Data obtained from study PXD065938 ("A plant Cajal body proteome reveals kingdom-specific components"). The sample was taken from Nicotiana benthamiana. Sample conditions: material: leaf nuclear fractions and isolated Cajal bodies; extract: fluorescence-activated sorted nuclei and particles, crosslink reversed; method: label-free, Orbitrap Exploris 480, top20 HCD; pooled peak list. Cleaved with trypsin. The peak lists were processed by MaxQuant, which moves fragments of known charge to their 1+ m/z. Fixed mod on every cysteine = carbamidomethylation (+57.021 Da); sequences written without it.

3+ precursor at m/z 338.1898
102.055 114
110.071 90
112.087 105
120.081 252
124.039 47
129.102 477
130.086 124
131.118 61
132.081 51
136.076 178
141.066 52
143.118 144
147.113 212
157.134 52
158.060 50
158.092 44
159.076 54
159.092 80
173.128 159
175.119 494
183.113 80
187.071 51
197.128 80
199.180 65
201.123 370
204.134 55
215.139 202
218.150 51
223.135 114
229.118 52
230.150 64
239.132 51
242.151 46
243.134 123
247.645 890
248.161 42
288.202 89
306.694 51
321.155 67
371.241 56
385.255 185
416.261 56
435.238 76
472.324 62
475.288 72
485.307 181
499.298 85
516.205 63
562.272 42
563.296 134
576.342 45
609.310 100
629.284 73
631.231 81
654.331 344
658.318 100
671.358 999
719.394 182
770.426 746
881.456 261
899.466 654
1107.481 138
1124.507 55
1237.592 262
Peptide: LEVPENRR (0.99)
Chemical formula: C42H73N15O14 | Calculated monoisotopic mass: 1011.5461 Da | Mass error: +1.4 ppm | Bonds covered: 5 of 7 | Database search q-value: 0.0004 | Measured neutral mass: 1011.548 Da | Order not shown by the fragments: P4-E5, N6-R7
Fragment ions: {"102.055": "immonium E", "112.087": "immonium R-17", "158.092": "y1-17", "175.119": "y1", "215.139": "a2", "223.135": "y3(2+)", "243.134": "b2", "654.331": "y5-17", "671.358": "y5", "770.426": "y6", "881.456": "y7-18", "899.466": "y7"}